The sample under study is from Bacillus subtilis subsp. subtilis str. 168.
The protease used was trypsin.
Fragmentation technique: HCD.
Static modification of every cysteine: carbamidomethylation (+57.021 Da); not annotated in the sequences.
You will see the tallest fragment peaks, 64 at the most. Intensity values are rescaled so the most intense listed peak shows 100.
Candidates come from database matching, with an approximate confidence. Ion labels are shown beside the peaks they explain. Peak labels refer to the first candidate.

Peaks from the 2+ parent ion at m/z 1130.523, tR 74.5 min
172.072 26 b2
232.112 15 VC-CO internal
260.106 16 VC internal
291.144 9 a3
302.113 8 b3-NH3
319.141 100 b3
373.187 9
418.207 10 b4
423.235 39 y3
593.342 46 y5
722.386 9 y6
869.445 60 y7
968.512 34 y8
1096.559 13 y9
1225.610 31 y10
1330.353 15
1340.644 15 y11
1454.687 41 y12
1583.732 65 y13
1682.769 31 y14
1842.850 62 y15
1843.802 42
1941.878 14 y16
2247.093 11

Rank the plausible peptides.
NGFVCVENDEQVFEGIFTR [99%]